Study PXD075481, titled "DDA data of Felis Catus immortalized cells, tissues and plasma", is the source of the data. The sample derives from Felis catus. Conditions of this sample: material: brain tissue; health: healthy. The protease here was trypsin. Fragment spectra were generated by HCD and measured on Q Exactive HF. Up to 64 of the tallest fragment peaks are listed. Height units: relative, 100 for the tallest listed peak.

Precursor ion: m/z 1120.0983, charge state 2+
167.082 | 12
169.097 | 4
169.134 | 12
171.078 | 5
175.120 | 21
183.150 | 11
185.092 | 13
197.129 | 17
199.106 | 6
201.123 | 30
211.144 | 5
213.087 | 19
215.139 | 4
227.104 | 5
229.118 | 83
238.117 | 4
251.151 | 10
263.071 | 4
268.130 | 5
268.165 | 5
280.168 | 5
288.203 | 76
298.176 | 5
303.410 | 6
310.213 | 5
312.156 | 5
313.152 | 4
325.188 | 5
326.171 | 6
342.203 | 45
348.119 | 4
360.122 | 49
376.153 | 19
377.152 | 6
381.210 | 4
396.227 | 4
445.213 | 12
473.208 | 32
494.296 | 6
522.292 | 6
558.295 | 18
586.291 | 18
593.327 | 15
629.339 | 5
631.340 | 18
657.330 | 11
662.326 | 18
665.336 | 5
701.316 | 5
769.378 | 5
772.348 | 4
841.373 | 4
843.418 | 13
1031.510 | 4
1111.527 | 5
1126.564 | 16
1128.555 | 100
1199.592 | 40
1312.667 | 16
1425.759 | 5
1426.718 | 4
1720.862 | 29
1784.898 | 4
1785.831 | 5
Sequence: DLLLPDM(+15.99)LLAPSTPDEVDLR, 0.99
PTMs: oxidation on M7 | Molecular formula: C98H163N23O34S | Calculated monoisotopic mass: 2238.1454 Da | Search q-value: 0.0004 | Protein: Inter-alpha-trypsin inhibitor heavy chain 4 (ITIH4, A0ABI7XZM6) | Order not fixed by the main ion series: D1-L2, L4-M7, S12-T13, P14-D15, E16-D18
Marked peaks:
175.12  y1
288.20  y2
631.34  y5
843.42  y7
1031.51  y9
1128.56  y10
1199.59  y11
1312.67  y12
1425.76  y13
229.12  b2
342.20  b3
1111.53  y10-NH3
201.12  a2
167.08  int PS-H2O
169.10  int AP
183.15  int LP-CO
185.09  int PS
199.11  int TP
211.14  int LP
213.09  int PD
263.07  int DM(+15.99)
326.17  int LPD
360.12  int PDM(+15.99)
376.15  int DM(+15.99)L
473.21  int LPDM(+15.99)
586.29  int PDM(+15.99)LL
657.33  int PDM(+15.99)LLA